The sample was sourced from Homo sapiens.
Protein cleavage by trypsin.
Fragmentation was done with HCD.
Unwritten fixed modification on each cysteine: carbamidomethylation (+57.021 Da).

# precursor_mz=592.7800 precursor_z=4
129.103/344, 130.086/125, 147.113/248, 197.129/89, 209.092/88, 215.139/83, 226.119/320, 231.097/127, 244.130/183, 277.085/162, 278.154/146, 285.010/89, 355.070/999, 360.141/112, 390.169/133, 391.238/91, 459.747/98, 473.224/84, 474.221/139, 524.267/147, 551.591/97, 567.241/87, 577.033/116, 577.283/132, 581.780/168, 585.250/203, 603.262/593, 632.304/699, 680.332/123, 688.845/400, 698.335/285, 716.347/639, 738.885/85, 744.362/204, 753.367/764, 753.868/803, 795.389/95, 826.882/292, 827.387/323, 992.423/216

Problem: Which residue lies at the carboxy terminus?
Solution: Lysine, K.

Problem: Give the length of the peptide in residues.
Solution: Residues: 19.

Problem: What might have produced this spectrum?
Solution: DKTEELM[Oxidation]ELTDEQRNELMK - very high

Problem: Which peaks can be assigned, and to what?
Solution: 129.10 -> y1-H2O, 130.09 -> y1-NH3, 147.11 -> y1, 197.13 -> internal LT-H2O, 215.14 -> internal LT, 226.12 -> b2-H2O, 231.10 -> internal TE, 244.13 -> b2, 277.09 -> internal M[Oxidation]E, 278.15 -> y2, 360.14 -> internal TEE, 390.17 -> internal ELM[Oxidation], 391.24 -> y3, 459.75 -> y7^2+, 473.22 -> internal TEEL, 474.22 -> b4, 524.27 -> y8^2+, 551.59 -> y13^3+, 581.78 -> y9^2+, 585.25 -> b5-H2O, 603.26 -> b5, 632.30 -> y10^2+, 680.33 -> y11-NH3^2+, 688.85 -> y11^2+, 698.34 -> b6-H2O, 716.35 -> b6, 744.36 -> y12-H2O^2+, 753.37 -> y12^2+, 753.87 -> y12^2+ M+1, 826.88 -> y13^2+, 827.39 -> y13^2+ M+1, 992.42 -> b8

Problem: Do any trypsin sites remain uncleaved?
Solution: 2; cleavage was missed after K2 and R14.

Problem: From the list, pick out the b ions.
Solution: b2, b4, b5, b6 and b8.

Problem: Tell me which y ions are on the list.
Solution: y1, y2, y3, y7, y8, y9, y10, y11, y12 and y13.